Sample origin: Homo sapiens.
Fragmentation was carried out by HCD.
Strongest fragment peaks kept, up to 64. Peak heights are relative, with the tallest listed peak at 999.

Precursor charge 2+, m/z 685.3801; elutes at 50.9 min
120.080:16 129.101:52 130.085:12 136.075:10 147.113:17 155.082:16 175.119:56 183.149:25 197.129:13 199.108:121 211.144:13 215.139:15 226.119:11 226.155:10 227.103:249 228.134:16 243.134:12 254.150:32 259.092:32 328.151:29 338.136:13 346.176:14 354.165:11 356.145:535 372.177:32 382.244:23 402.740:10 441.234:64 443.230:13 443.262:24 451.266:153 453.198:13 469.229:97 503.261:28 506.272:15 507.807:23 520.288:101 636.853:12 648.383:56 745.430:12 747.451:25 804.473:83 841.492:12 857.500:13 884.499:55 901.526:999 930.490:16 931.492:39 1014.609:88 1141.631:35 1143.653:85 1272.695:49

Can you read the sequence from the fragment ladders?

The uncharged mass of the precursor at m/z 685.3801 (2+) is 1368.746 Da.

In the y series, reading runs from the C-terminus and begins at water plus a proton (19.018):
y1 175.119: +156.101 = R
y(n) 520.288: +345.169 = a gap of unknown composition
y(n) 648.383: +128.095 = K
y(n) 747.451: +99.068 = V
y(n) 804.473: +57.022 = G
y(n) 901.526: +97.053 = P
y(n) 1014.609: +113.083 = L/I
y(n) 1143.653: +129.044 = E
y(n) 1272.695: +129.042 = E
What is left from the last y ion to MH+: 97.06 = P

The b-ion series, read from the N-terminus, with a start of 1.007 (one proton):
b2 227.103: +226.096 = a mass that would fit E + P
b3 356.145: +129.042 = E
b4 469.229: +113.084 = L/I

Sequence with mass gaps: PEELPGVK<345.169>R. Leu and Ile weigh the same, so both are written L.

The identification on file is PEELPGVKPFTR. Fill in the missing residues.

Gap 345.169 -> PFT (345.169)
Peptide mass: 1368.740 Da (calculated).

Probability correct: 99%
Interpreted peaks: Imm-F = 120.080, internal-PG = 155.082, y1 = 175.119, internal-LP-CO = 183.149, a2 = 199.108, internal-LP = 211.144, internal-EL-CO = 215.139, internal-KP = 226.155, b2 = 227.103, internal-EL = 243.134, internal-PGV = 254.150, internal-EE = 259.092, a3 = 328.151, b3-H2O = 338.136, internal-PFT = 346.176, internal-EEL-H2O = 354.165, b3 = 356.145, internal-EEL = 372.177, internal-PGVK = 382.244, y7^2 = 402.740, a4 = 441.234, y8^2 = 451.266, b4 = 469.229, y4-NH3 = 503.261, y9^2 = 507.807, y4 = 520.288, y11^2 = 636.853, y5 = 648.383, y6 = 747.451, y7 = 804.473, y8-NH3 = 884.499, y8 = 901.526, b9-NH3 = 930.490, y9 = 1014.609, y10 = 1143.653, y11 = 1272.695